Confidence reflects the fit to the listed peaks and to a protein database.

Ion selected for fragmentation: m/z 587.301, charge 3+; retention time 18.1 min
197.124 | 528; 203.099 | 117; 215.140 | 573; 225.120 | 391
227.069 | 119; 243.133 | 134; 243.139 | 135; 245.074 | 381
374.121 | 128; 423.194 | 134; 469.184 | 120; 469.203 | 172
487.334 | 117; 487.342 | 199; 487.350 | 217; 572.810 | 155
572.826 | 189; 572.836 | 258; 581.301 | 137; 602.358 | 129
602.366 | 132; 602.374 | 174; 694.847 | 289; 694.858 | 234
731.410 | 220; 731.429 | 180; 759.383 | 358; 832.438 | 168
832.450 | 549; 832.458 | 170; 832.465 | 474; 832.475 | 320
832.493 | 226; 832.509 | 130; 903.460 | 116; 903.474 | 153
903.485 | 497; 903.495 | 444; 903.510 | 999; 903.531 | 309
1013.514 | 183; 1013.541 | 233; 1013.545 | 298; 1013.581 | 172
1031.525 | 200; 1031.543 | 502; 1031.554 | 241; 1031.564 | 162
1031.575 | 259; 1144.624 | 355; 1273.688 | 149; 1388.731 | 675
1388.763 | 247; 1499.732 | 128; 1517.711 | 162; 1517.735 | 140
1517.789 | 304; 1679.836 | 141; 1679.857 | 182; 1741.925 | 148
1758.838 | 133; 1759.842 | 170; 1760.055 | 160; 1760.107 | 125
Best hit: ELEDELQATEDAKLR [confident]
Modifications: none
Formula: C73H122N20O30
Monoisotopic mass: 1758.8636 Da
Neutral mass: 1758.881 Da
Explained peaks:
487.334 → y4
602.366 → y5
731.410 → y6
832.450 → y7
903.485 → y8
1031.543 → y9
1144.624 → y10
572.826 → y10(2+)
1273.688 → y11
1388.731 → y12
694.858 → y12(2+)
1517.735 → y13
759.383 → y13(2+)
243.133 → b2
1013.541 → y9-H2O
1499.732 → y13-H2O
225.120 → b2-H2O
469.184 → b4-H2O
215.140 → a2
581.301 → precursor-H2O(3+)
374.121 → int EDE

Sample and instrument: Source species: Homo sapiens. Experimental condition: run type: fraction series; strain: IHW09063; material: HLA-homozygous B lymphoblastoid cells; medium: RPMI with 15% fetal bovine serum and sodium pyruvate; extract: HLA-DQ-bound peptides (SPVL3 antibody affinity eluate); fraction: RP-HPLC fraction 20. Enzyme: none (no digestion step). Data acquired on TripleTOF 5600.